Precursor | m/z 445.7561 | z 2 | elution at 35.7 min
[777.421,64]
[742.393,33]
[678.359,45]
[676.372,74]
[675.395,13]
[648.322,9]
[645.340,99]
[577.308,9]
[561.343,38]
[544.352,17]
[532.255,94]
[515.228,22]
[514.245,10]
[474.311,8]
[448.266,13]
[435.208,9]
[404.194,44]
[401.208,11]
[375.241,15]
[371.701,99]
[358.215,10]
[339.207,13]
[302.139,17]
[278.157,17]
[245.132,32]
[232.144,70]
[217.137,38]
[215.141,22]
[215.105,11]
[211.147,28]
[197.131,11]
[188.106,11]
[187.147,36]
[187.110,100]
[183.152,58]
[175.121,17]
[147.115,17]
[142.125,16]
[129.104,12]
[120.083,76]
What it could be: {"ITDSVSLR": "confident"}
PTMs: none | Bonds covered: 6 of 7 | Protein: Trypsin-like peptidase domain-containing protein (RAK27_14345, A0AAW9KCJ5) | Residues the ladder does not order: S6-L7
Annotated peaks:
[777.421,64] y7
[742.393,33] unknown
[678.359,45] unknown
[676.372,74] y6
[675.395,13] unknown
[648.322,9] unknown
[645.340,99] unknown
[577.308,9] unknown
[561.343,38] y5
[544.352,17] unknown
[532.255,94] unknown
[515.228,22] unknown
[514.245,10] unknown
[474.311,8] y4
[448.266,13] unknown
[435.208,9] unknown
[404.194,44] unknown
[401.208,11] unknown
[375.241,15] y3
[371.701,99] unknown
[358.215,10] y3-NH3
[339.207,13] unknown
[302.139,17] int(DSV)
[278.157,17] unknown
[245.132,32] unknown
[232.144,70] unknown
[217.137,38] unknown
[215.141,22] b2
[215.105,11] unknown
[211.147,28] unknown
[197.131,11] b2-H2O
[188.106,11] unknown
[187.147,36] a2
[187.110,100] unknown
[183.152,58] unknown
[175.121,17] y1
[147.115,17] unknown
[142.125,16] unknown
[129.104,12] unknown
[120.083,76] unknown

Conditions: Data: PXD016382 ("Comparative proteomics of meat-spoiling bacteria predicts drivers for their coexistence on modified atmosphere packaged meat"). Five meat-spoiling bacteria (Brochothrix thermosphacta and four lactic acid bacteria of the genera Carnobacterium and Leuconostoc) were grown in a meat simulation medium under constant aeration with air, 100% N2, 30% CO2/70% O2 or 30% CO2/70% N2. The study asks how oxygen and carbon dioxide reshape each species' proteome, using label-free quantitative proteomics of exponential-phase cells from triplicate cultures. Sample details: material: bacterial cells; medium: meat simulation medium; time: exponential growth phase. Enzymatic digestion was performed using trypsin. Mass spectrometer Q Exactive HF-X, fragmentation HCD.